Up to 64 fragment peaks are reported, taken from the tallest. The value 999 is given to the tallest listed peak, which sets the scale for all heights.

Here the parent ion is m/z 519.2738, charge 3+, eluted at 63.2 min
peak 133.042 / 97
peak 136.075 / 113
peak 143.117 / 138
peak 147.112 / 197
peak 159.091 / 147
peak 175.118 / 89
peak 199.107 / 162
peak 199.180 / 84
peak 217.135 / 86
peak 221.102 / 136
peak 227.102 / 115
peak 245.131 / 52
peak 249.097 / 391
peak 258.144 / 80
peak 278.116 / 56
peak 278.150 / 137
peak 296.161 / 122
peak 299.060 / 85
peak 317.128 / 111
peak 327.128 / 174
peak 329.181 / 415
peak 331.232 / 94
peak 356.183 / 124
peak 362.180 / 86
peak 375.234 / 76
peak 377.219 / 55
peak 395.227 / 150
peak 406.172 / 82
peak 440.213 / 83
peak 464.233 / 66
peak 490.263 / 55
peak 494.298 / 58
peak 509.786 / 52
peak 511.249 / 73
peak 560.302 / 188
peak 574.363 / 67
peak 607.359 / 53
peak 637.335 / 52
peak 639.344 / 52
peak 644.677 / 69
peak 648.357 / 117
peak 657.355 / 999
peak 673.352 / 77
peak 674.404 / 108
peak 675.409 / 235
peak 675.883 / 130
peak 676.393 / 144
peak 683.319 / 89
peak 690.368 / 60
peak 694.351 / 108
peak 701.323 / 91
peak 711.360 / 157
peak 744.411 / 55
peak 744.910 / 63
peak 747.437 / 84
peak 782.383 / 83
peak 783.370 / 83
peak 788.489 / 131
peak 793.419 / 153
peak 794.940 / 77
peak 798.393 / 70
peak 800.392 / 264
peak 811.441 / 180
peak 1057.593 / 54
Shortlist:
1) NYQPPTVVPGGDLAK 99%
Modifications: none; Monoisotopic mass: 1554.8042 Da; Share of listed intensity explained: 44%; Bonds covered: 8 of 14; Precursor neutral mass: 1554.800 Da; Peptide ends: one end was not made by the enzyme; Residues whose order the peaks leave open: N1-Y2, P4-T6, G10-D12, L13-A14
Peak assignments: Y immonium = 136.075, y1 = 147.112, b2 = 278.116, internal PPT-H2O = 278.150, internal PPT = 296.161, internal PGGD = 327.128, y7 2+ = 329.181, y3 = 331.232, internal PPTV = 395.227, b3 = 406.172, internal PGGDL = 440.213, internal PPTVV = 494.298, internal PGGDLA = 511.249, y6 = 560.302, y7-H2O = 639.344, y7 = 657.355, b6-H2O = 683.319, b6 = 701.323, b7-H2O = 782.383, b7-NH3 = 783.370, b7 = 800.392

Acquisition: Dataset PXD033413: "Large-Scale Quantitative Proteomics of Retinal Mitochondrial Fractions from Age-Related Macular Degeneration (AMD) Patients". The sample derives from Homo sapiens. The sample: material: retinal pigment epithelium, organelle-enriched fraction; clinical group: early AMD (Minnesota Grading System stage 2). Proteins were cut into peptides with trypsin. Spectra were acquired on Orbitrap Fusion Lumos.